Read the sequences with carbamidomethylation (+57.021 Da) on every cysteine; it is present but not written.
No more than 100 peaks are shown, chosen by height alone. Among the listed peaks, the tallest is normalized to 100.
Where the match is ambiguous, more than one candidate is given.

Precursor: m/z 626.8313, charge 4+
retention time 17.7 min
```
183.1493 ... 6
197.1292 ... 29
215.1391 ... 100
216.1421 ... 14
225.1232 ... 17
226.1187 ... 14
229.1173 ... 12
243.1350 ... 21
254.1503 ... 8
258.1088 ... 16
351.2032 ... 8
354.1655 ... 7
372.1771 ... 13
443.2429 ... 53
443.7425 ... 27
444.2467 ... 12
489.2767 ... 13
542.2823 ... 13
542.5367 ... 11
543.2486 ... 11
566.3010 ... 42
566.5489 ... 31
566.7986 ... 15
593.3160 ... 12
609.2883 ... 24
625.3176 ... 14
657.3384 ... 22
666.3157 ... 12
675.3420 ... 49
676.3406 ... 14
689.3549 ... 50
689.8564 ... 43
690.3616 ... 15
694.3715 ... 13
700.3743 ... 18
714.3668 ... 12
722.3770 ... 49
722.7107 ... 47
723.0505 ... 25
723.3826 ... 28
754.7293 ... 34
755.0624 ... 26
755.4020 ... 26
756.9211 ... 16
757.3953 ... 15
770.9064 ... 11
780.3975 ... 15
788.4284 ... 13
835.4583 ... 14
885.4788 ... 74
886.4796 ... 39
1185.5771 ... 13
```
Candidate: ELPPGVEELLNKGQDPLADRGEK 0.90
Chemical formula: C108H178N30O38
Bonds covered: 10 of 22
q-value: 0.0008
Protein's organism: Homo sapiens
Measured neutral mass: 2503.296 Da
Residues whose order the peaks leave open: E1-L2, P3-E7, E8-L9, G13-D15, A18-D19, R20-K23
Identified fragments: y4 = 489.2767, y6 = 675.3420, y7 = 788.4284, y8 = 885.4788, y8 2+ = 443.2429, y11 = 1185.5771, y12 2+ = 657.3384, y13 2+ = 714.3668, y14 2+ = 770.9064, y21 3+ = 754.7293, y21 4+ = 566.3010, b2 = 243.1350, b7 = 722.3770, b2-H2O = 225.1232, a2 = 215.1391, int. VE = 229.1173, int. PGV = 254.1503, int. PPGV = 351.2032, int. EEL-H2O = 354.1655, int. EEL = 372.1771, int. PPGVEE = 609.2883, int. PGVEEL = 625.3176, a2 isotope = 216.1421, y8 2+ isotope = 443.7425, y8 2+ 2nd isotope = 444.2467, y21 4+ isotope = 566.5489, y21 4+ 2nd isotope = 566.7986, y6 isotope = 676.3406, b7 isotope = 723.3826, y21 3+ isotope = 755.0624, y21 3+ 2nd isotope = 755.4020, y8 isotope = 886.4796

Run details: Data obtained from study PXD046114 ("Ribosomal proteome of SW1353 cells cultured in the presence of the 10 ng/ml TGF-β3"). The sample under study is from Homo sapiens. enzyme=trypsin. The spectra were recorded on Q Exactive HF.